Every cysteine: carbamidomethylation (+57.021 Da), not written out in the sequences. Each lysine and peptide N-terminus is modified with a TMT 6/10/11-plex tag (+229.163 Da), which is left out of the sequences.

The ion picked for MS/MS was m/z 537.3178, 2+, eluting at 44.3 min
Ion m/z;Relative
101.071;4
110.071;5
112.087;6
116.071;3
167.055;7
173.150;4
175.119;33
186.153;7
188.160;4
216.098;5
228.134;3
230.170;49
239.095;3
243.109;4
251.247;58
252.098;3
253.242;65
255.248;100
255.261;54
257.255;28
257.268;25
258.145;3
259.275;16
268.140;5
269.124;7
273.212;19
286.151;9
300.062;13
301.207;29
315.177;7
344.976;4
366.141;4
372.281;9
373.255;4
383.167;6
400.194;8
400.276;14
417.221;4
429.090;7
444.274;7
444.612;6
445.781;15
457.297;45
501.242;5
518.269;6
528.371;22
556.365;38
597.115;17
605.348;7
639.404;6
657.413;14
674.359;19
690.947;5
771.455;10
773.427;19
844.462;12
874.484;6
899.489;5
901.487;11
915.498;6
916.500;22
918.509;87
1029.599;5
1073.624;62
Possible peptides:
  AVGVTNQR 99%
Elemental formula: C42[13C]4H81N14[15N]O14
Error: +1.7 ppm
Measured neutral mass: 1072.621 Da
Residues the ladder does not order: none
Ions assigned:
ion	m/z
y1	175.119
y3	417.221
y4	518.269
y6	674.359
y7	773.427
b1	301.207
b2	400.276
b3	457.297
b4	556.365
b5	657.413
b6	771.455
y2-NH3	286.151
y3-NH3	400.194
y4-NH3	501.242
b5-H2O	639.404
a1	273.212
a2	372.281
a4	528.371
prec	1073.624
int GVT	258.145
Imm-Q	101.071
Imm-R-NH3	112.087
cleaved tag	230.170

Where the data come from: The sample material stems from Cyprinodon variegatus. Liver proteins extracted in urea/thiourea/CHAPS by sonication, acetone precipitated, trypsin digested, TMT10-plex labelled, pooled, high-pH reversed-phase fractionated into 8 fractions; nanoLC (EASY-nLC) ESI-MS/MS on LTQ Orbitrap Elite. Proteolysis: trypsin. Data were collected on LTQ Orbitrap Elite.